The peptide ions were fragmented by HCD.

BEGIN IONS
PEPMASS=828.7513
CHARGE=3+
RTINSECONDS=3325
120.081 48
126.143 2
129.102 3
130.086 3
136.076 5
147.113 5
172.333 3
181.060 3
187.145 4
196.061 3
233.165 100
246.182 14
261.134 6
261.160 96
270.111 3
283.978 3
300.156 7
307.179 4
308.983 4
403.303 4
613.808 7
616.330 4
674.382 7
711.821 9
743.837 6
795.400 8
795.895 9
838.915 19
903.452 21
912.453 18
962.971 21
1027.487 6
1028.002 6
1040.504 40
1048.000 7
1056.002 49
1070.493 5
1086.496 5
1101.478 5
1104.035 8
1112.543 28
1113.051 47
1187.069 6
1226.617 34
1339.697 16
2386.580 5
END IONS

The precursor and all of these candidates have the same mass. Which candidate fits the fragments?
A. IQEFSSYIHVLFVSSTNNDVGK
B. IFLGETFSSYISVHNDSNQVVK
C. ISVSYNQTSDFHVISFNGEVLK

B, i.e. IFLGETFSSYISVHNDSNQVVK.

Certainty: 99%
Annotated peaks: 120.081 [immonium F], 129.102 [y1-H2O], 130.086 [y1-NH3], 136.076 [immonium Y], 147.113 [y1], 233.165 [a2], 246.182 [y2], 261.160 [b2], 300.156 [internal LGE], 613.808 [y11²⁺], 674.382 [y6], 795.400 [y14²⁺], 795.895 [y14²⁺ iso1], 838.915 [y15²⁺], 903.452 [y8], 912.453 [y16²⁺], 962.971 [y17²⁺], 1027.487 [y18²⁺], 1040.504 [y9], 1056.002 [y19²⁺], 1070.493 [b19²⁺], 1104.035 [y20-NH3²⁺], 1112.543 [y20²⁺], 1113.051 [y20²⁺ iso1], 1226.617 [y11], 1339.697 [y12]